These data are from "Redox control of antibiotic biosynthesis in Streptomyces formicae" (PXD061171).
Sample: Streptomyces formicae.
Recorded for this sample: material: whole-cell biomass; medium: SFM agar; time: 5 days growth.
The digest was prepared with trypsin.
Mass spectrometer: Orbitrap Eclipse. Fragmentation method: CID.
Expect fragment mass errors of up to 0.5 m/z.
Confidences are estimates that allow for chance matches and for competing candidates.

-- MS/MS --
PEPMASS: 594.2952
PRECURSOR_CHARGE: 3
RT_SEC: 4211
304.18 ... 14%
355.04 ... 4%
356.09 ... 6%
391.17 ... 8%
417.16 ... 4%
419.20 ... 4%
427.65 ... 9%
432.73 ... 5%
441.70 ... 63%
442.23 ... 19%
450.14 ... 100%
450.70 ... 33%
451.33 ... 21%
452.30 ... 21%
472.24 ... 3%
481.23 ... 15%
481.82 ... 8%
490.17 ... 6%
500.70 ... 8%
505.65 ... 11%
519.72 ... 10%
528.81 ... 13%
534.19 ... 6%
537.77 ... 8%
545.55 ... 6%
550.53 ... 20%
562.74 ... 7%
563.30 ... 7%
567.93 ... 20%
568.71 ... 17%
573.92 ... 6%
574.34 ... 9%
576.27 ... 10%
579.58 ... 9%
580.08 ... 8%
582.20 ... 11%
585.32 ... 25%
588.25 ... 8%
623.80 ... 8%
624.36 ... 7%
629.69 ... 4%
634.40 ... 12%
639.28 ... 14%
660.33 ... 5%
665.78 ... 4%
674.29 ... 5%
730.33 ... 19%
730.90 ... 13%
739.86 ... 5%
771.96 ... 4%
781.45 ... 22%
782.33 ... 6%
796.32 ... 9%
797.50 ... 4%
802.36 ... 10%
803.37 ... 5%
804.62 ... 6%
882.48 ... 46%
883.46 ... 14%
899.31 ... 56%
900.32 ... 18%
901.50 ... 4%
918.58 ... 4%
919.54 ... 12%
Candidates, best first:
  (tmtpro)-VTEFTPYGYDER: high
Molecular formula: C75[13C]7H118N16[15N]2O26; Monoisotopic mass: 1779.8640 Da; Share of listed intensity explained: 43%; Bonds covered: 8 of 11; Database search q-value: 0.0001; Protein match: Protein containing aminopeptidase domain (KY5_0152c, A0A291Q0F9); Residues: 278-289; Protein's organism: Streptomyces formicae; Observed mass: 1779.864 Da
Marked peaks:
450.14: y7++
899.31: y7+
882.48: b5+
781.45: b4+
730.33: b10-H2O++
900.32: y7+ isotope
481.23: b6-H2O++
304.18: y2+
883.46: b5+ isotope
639.28: y5+
634.40: b3+
582.20: y4+
802.36: y6+
574.34: y9++
500.70: y8++
782.33: b4+ isotope
803.37: y6+ isotope
419.20: y3+